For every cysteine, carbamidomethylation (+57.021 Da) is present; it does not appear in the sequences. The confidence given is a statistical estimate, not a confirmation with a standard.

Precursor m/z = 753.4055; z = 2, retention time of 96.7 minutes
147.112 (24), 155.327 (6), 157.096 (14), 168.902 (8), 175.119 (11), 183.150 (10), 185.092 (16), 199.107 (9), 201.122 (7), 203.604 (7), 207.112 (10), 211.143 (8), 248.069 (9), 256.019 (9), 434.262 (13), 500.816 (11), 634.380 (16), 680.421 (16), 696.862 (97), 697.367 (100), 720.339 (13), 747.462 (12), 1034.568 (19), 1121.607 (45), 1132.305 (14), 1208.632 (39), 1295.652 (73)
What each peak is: [(147.112, "y(1) +K"), (434.262, "y(4) +SSL"), (634.380, "y(6) +SL"), (747.462, "y(7) +L"), (1034.568, "y(10) +GET"), (1121.607, "y(11) +S"), (1208.632, "y(12) +S"), (1295.652, "y(13) +S"), (696.862, "y(14) 2+ +P"), (211.143, "b(2) +IP"), (183.150, "a(2)"), (157.096, "int(PS-CO)"), (185.092, "int(PS)"), (201.122, "int(LS)"), (697.367, "y(14) 2+ isotope")]
ID: IPSSSGETLSLSSLK
Confidence: high
Lower-ranked matches: nothing close
Chemical formula: C64H112N16O25 | Precursor mass error: -1.3 ppm | Matched intensity: 80% | Bonds covered: 9 of 14 | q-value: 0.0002 | Organism: Bdellovibrio bacteriovorus | Neutral mass: 1504.796 Da

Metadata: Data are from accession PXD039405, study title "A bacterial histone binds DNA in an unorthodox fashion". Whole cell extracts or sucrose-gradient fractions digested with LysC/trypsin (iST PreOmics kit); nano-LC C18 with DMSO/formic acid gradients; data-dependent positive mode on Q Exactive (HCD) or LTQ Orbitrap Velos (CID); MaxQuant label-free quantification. Conditions of this sample: organism: Bdellovibrio bacteriovorus; material: cells; extract: whole cell extract; method: Q Exactive, HCD, 120 min gradient. Proteins were proteolysed with trypsin. Dissociation method: HCD.